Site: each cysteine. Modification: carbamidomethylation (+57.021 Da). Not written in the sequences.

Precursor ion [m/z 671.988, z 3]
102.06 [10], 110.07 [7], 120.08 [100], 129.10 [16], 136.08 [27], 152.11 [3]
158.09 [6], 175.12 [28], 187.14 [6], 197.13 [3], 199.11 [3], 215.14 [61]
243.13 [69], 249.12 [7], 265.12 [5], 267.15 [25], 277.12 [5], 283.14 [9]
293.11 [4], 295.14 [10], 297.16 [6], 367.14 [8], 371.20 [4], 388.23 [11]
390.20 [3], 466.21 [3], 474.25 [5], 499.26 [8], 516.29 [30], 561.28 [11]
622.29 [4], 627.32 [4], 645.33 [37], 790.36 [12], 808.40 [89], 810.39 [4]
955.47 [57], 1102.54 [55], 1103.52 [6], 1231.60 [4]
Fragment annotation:
| m/z | ion |
|---|---|
| 175.12 | y1 |
| 474.25 | y4 |
| 561.28 | y5 |
| 790.36 | y7 |
| 367.14 | b4 |
| 466.21 | b5 |
| 283.14 | b6 2+ |
| 622.29 | b7 |
| 158.09 | y1-NH3 |
| 110.07 | immonium H |
| 120.08 | immonium F |
Match: DGGHVVGFLGDGINDSPAMR - highly likely
Bond coverage: 8 of 19; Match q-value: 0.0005
Further peaks fit a co-eluting peptide: LEFFYEQGGVR/2 at m/z 672.83, with b2 243.13, y4 388.23, b3 390.20, y5 516.29, y6 645.33, y7 808.40, y8 955.47, y9 1102.54

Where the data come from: Enzymatic digestion was performed using trypsin. The mass spectrometer was Q Exactive.